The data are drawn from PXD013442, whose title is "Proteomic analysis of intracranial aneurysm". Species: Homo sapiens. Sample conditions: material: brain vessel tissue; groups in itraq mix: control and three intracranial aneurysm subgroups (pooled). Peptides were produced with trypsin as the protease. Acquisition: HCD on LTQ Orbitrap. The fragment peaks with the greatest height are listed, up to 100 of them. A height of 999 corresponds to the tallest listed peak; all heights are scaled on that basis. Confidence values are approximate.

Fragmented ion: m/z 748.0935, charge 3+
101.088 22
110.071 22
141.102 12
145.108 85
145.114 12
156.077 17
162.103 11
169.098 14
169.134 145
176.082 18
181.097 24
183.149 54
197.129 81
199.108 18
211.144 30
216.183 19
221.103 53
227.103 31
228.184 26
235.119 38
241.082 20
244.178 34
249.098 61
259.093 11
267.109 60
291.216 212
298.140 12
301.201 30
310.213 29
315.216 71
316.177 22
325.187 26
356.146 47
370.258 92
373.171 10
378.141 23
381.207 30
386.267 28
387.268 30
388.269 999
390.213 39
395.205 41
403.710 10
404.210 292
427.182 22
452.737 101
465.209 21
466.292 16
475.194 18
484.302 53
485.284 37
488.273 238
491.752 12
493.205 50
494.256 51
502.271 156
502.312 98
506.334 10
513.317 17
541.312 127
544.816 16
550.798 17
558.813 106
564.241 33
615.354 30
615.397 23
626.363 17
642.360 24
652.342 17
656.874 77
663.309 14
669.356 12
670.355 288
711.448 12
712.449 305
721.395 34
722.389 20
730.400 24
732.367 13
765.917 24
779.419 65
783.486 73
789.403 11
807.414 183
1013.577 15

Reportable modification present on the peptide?
The answer is yes: an iTRAQ 4-plex tag on the N-terminus and an iTRAQ 4-plex tag on K18.

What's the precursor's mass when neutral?
2241.259 Da, obtained as 3 × (m/z − 1.00728).

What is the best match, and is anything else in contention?
[iTRAQ4plex]-VAPEEHPVLLTEAPLNPK[iTRAQ4plex] (99%)

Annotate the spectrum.
110.071: immonium H
141.102: int. AP-CO
145.108: whole tag
169.098: int. AP
169.134: int. PV-CO
183.149: int. PL-CO
197.129: int. PV
199.108: int. PE-CO
211.144: int. PL
216.183: a1
227.103: int. PE
235.119: int. HP
241.082: int. EE-H2O
244.178: b1
249.098: int. EH-H2O
259.093: int. EE
267.109: int. EH
291.216: y1
298.140: int. APE
310.213: int. PVL
315.216: b2
325.187: int. PLN
356.146: int. PEE
370.258: y2-H2O
388.269: y2
395.205: b6-H2O^2+
404.210: b6^2+
427.182: int. APEE
452.737: b7^2+
484.302: y3-H2O
485.284: y3-NH3
493.205: int. PEEH
502.271: b8^2+
502.312: y3
513.317: a4
541.312: b4
558.813: b9^2+
615.354: b10^2+
615.397: y4
642.360: a5
652.342: b5-H2O
656.874: b11-H2O^2+
670.355: b5
712.449: y5
721.395: b12-H2O^2+
730.400: b12^2+
765.917: b13^2+
779.419: a6
783.486: y6
789.403: b6-H2O
807.414: b6
1013.577: y8